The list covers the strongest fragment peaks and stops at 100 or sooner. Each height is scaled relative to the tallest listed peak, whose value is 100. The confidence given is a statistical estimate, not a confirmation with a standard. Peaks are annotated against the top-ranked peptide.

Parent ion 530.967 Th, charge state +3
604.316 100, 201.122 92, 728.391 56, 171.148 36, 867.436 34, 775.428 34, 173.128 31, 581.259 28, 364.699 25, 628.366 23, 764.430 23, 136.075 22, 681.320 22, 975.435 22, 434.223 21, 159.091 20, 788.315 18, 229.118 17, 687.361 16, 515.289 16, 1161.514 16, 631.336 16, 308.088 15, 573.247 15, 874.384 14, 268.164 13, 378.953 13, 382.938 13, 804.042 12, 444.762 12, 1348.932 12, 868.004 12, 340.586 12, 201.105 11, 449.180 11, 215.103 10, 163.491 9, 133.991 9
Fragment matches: 631.336 = y5 | 728.391 = y6 | 364.699 = y6^2+ | 604.316 = y11^2+ | 764.430 = b8 | 171.148 = a2
Interpretation: VVGKPPADVPDDLIR
Estimated confidence: 90%
PTMs: none; Elemental formula: C71H119N19O22; Share of listed intensity explained: 29%; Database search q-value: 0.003; Species: Mycolicibacterium smegmatis; Observed mass: 1589.879 Da

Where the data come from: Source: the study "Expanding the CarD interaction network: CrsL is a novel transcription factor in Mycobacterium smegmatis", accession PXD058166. Taxonomy: Mycolicibacterium smegmatis. Sample details: material: cells; genotype: CarD-FLAG; treatment: anhydrotetracycline induction; dose: 1 ng/mL anhydrotetracycline; time: stationary phase (24 h); medium: Middlebrook 7H9 with 0.2% glycerol and 0.05% Tween 80; extract: anti-FLAG immunoprecipitation eluate. For digestion, trypsin was used. MS instrument: Orbitrap Fusion Lumos | fragmentation: HCD.